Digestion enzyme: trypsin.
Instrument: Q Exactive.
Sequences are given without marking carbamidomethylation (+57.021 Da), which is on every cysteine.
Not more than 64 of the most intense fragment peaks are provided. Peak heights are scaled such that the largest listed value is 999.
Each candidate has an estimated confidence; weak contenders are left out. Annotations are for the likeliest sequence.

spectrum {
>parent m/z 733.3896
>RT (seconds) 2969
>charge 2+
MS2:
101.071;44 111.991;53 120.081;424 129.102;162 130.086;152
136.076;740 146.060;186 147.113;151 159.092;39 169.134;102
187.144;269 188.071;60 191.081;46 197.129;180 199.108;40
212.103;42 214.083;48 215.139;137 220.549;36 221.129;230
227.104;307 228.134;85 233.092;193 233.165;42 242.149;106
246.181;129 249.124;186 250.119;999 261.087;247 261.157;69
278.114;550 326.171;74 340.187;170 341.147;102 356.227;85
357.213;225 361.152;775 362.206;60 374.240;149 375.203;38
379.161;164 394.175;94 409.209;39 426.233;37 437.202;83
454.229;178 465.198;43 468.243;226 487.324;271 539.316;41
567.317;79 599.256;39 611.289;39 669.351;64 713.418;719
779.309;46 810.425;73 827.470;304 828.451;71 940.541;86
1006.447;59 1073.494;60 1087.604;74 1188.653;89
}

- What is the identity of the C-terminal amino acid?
  Lysine [K].

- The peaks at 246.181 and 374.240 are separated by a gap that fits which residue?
  Here the gap is 128.059, a match for glutamine (Q) with its residue mass of 128.059.

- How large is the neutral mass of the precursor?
  Mass (neutral) 1464.765 Da, computed as (m/z − 1.00728) × 2.

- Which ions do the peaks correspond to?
  147.113 y1, 246.181 y2, 374.240 y3, 487.324 y4, 713.418 y6, 357.213 y6²⁺, 827.470 y7, 940.541 y8, 1087.604 y9, 1188.653 y10, 278.114 b2, 379.161 b3, 129.102 y1-H2O, 130.086 y1-NH3, 356.227 y3-H2O, 810.425 y7-NH3, 261.087 b2-NH3, 361.152 b3-H2O, 250.119 a2, 199.108 internal PE-CO, 212.103 internal NP, 221.129 internal TF-CO, 227.104 internal PE, 228.134 internal IN, 233.165 internal FI-CO, 242.149 internal LQ, 249.124 internal TF, 261.157 internal FI, 340.187 internal PEL, 341.147 internal NPE, 362.206 internal TFI, 375.203 internal FIN, 454.229 internal INPE, 468.243 internal PELQ, 567.317 internal PELQV, 101.071 imm. Q, 120.081 imm. F, 136.076 imm. Y

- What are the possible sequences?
  NYTFINPELQVK
Chance of being right: 0.99

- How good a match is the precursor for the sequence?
  Since the calculated m/z is 733.3879, the error works out to +2.3 ppm.

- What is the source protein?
  Alpha-2-macroglobulin domain-containing protein (TPE_2584, S6A540, Treponema pedis), residues 784 to 795.

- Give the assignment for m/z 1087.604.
  The peak at m/z 1087.604 belongs to y9, i.e. the last 9 residues (FINPELQVK), charge 1+.